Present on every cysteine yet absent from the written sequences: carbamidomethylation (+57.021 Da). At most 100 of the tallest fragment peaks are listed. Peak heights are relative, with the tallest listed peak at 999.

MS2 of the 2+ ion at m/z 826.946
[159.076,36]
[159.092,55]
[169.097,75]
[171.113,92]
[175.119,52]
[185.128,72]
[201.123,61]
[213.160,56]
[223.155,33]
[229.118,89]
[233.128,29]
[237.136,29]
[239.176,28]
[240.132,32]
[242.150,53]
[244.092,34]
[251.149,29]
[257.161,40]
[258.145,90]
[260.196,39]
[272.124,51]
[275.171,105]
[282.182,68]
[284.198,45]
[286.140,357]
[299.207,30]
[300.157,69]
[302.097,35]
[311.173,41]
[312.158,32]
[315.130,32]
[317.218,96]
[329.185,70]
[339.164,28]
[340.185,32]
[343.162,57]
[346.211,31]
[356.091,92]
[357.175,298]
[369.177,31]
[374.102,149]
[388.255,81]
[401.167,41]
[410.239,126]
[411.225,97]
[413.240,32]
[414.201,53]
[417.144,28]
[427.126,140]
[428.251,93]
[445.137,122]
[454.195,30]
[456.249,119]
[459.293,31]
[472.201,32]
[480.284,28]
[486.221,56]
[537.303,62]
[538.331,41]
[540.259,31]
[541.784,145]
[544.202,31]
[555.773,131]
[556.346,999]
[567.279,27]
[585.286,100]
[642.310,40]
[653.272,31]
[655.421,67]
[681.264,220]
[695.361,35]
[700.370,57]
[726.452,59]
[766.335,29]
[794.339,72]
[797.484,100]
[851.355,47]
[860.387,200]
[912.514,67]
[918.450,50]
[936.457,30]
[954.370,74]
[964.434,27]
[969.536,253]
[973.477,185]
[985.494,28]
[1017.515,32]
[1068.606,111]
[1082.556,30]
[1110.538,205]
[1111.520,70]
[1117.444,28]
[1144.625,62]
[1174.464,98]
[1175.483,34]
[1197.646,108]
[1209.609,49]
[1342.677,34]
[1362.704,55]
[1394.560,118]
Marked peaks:
275.171 y2 +QK
388.255 y3 +L
459.293 y4 +A
556.346 y5 +P
726.452 y7 +AV
797.484 y8 +A
912.514 y9 +N(deam)
969.536 y10 +G
1068.606 y11 +V
1197.646 y12 +E
286.140 b3 +GDL
357.175 b4 +A
456.249 b5 +V
585.286 b6 +E
257.161 y2-H2O
339.164 b4-H2O
567.279 b6-H2O
258.145 a3
329.185 a4
428.251 a5
242.150 int. AAV
244.092 int. GN(deam)A
272.124 int. VGN(deam)
282.182 int. PAL
284.198 int. LAV
300.157 int. DLA
315.130 int. GN(deam)AA
343.162 int. VGN(deam)A
401.167 int. EVGN(deam)
410.239 int. PALQ
413.240 int. LAVE
Proposed sequence: GDLAVEVGN(deam)AAVPALQK [0.98]
Modified residues: deamidation on N9
Share of listed intensity explained: 46%
Bond coverage: 12 of 16
Taxon: Cupriavidus metallidurans
Precursor neutral mass: 1651.877 Da
Order not fixed by the main ion series: G1-L3, A11-V12, Q16-K17

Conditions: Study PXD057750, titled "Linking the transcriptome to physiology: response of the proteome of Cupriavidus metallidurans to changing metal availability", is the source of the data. The biological source of the sample is Cupriavidus metallidurans CH34. The sample: medium: Tris-buffered mineral salt medium with sodium gluconate. Protease: trypsin. The instrument in this experiment was Orbitrap Exploris 480; ions were fragmented by HCD.